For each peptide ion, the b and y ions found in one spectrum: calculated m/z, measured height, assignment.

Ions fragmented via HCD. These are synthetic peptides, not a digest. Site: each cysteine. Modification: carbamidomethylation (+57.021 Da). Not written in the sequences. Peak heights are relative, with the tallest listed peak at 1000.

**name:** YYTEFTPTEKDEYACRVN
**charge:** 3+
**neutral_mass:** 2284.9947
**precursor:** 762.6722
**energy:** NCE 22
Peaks
133.061 61 "y(1)"
327.134 218 "b(2)"
428.182 55 "b(3)"
548.261 28 "y(4)"
557.224 29 "b(4)"
619.298 42 "y(5)"
704.293 22 "b(5)"
741.338 296 "y(12)++"
782.361 35 "y(6)"
791.862 193 "y(13)++"
834.359 32 "b(13)++"
865.396 227 "y(14)++"
929.917 171 "y(15)++"
980.441 1000 "y(16)++"
1061.973 94 "y(17)++"
1077.478 27 "b(17)++"
END

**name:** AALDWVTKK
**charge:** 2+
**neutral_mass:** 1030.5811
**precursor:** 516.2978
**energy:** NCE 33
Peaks
143.081 405 "b(2)"
147.113 191 "y(1)"
256.166 88 "b(3)"
275.208 229 "y(2)"
331.205 50 "y(5)++"
371.193 93 "b(4)"
376.255 402 "y(3)"
388.719 60 "y(6)++"
445.261 326 "y(7)++"
475.324 273 "y(4)"
480.779 265 "y(8)++"
557.272 42 "b(5)"
656.340 21 "b(6)"
661.403 624 "y(5)"
776.430 1000 "y(6)"
889.514 646 "y(7)"
960.551 110 "y(8)"
END

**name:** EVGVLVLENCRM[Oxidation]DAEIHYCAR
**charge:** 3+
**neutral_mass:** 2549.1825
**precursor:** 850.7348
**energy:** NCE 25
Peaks
229.118 184 "b(2)"
286.140 264 "b(3)"
353.658 76 "y(5)++"
385.208 298 "b(4)"
406.187 22 "y(3)"
410.200 55 "y(6)++"
498.292 237 "b(5)"
510.240 117 "y(8)++"
569.250 92 "y(4)"
597.361 139 "b(6)"
706.309 130 "y(5)"
710.445 28 "b(7)"
719.322 30 "y(11)++"
799.337 34 "y(12)++"
819.393 97 "y(6)"
856.359 202 "y(13)++"
920.880 397 "y(14)++"
977.422 763 "y(15)++"
991.477 43 "b(17)++"
1019.473 56 "y(8)"
1026.956 711 "y(16)++"
1083.498 1000 "y(17)++"
1133.032 48 "y(18)++"
1153.024 25 "b(19)++"
1161.543 405 "y(19)++"
1531.724 29 "b(13)"
END

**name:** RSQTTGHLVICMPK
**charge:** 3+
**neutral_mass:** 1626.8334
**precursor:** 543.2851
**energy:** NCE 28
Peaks
147.113 266 "y(1)"
244.166 390 "y(2)"
375.206 64 "y(3)"
384.691 1000 "b(7)++"
441.233 728 "b(8)++"
473.247 50 "b(4)"
490.767 422 "b(9)++"
499.270 179 "y(8)++"
527.780 47 "y(9)++"
535.237 111 "y(4)"
547.309 236 "b(10)++"
574.294 82 "b(5)"
627.325 388 "b(11)++"
631.316 394 "b(6)"
648.321 367 "y(5)"
692.845 183 "b(12)++"
736.373 138 "y(13)++"
747.389 654 "y(6)"
768.375 228 "b(7)"
860.473 363 "y(7)"
END

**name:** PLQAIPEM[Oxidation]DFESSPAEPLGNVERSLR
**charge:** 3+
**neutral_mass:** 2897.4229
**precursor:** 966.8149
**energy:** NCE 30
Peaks
175.119 86 "y(1)"
211.144 66 "b(2)"
339.203 65 "b(3)"
410.240 118 "b(4)"
523.324 74 "b(5)"
570.828 198 "y(10)++"
635.349 26 "y(11)++"
719.394 105 "y(13)++"
762.910 82 "y(14)++"
806.426 250 "y(15)++"
870.947 135 "y(16)++"
944.482 400 "y(17)++"
1001.995 146 "y(18)++"
1075.513 144 "y(19)++"
1140.034 77 "y(20)++"
1188.560 1000 "y(21)++"
1245.103 67 "y(22)++"
1262.605 64 "b(23)++"
END